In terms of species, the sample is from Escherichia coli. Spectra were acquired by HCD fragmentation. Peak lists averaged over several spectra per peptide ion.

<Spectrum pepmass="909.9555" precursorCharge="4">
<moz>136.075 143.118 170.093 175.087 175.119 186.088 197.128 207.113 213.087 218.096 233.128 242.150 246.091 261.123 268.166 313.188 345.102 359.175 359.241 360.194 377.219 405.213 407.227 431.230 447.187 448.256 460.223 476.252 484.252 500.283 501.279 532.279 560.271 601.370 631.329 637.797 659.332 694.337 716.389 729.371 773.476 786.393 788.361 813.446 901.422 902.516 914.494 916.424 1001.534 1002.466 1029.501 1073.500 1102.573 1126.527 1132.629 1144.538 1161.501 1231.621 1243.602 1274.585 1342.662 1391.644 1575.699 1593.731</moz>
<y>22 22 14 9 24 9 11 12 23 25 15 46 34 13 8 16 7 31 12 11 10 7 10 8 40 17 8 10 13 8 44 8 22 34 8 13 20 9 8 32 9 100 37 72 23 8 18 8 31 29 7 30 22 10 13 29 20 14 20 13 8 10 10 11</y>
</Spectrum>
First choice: AGIEQAISRGLAYAPYADLVWC[+57.0215]ETSTPDLELAR
Estimated probability: 90%
Next best: none in contention
Modified residues: carbamidomethylation on C22; Calculated mass: 3635.7930 Da; Explained intensity: 35%; Bonds covered: 11 of 32; Source protein: Isocitrate lyase (aceA, P0A9G6); Stretches of unproven order: A1-I3, E4-W21, L29-E30, L31-A32
Identified fragments: 813.446 (y7); 242.150 (b3); 447.187 (int(PYAD)); 601.370 (y5); 1001.534 (y9); 175.119 (y1); 1102.573 (y10); 560.271 (int(PYADL)); 136.075 (Imm-Y); 659.332 (int(PYADLV)); 914.494 (y8); 313.188 (int(QAI)); 1231.621 (y11); 359.241 (y3); 407.227 (y7^2); 1391.644 (y12); 716.389 (y6); 405.213 (int(GLAY))